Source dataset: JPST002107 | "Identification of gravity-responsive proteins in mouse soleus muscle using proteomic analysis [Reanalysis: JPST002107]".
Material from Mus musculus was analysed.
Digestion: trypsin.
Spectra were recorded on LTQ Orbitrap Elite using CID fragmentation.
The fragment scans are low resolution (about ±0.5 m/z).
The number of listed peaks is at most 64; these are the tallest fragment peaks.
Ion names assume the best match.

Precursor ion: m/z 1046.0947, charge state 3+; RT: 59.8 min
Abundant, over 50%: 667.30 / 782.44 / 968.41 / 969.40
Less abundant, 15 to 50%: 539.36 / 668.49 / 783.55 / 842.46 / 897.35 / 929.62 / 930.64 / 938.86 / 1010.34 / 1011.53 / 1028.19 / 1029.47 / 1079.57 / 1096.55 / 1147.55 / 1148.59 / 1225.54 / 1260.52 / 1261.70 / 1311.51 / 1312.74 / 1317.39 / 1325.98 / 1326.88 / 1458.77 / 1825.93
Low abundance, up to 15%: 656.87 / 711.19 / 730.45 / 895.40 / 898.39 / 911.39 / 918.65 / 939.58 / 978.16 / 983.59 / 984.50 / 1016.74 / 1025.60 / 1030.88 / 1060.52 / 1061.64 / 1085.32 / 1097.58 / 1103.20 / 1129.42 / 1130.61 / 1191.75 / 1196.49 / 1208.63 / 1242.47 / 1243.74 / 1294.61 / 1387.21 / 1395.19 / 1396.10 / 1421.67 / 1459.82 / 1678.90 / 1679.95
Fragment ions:
539.36	y4
667.30	y5
668.49	y5 isotope
711.19	b12^2+ or b6-NH3
782.44	y6
783.55	y6 isotope
842.46	b7
897.35	y7
898.39	y7 isotope
911.39	b8-H2O
929.62	b8
930.64	b8 isotope
938.86	y15^2+
968.41	y8
983.59	y24^3+
1060.52	b9
1061.64	b9 isotope
1079.57	y9-NH3
1085.32	b18^2+
1096.55	y9
1097.58	y9 isotope
1129.42	b10-H2O
1147.55	b10
1260.52	b11
1261.70	b11 isotope
1294.61	y11-NH3
1311.51	y11
1325.98	y22^2+
1458.77	y12
1459.82	y12 isotope
1825.93	b15
ID: STC[Carbamidomethyl]HNQNSMSIC[Carbamidomethyl]EEFSQQADDKGC[Carbamidomethyl]FR
Posterior probability: 99%
Modified residues: carbamidomethylation on C3, carbamidomethylation on C12 and carbamidomethylation on C24; Precursor error: +2.7 ppm; Bonds covered: 15 of 25; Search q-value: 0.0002; From protein: Pregnancy zone protein (Pzp, Q61838); Protein positions: 275-300; Protein's organism: Mus musculus; Order taken from the database: S1-T2, C3-H4, N5-N7, C12-E14, S16-Q17, G23-R26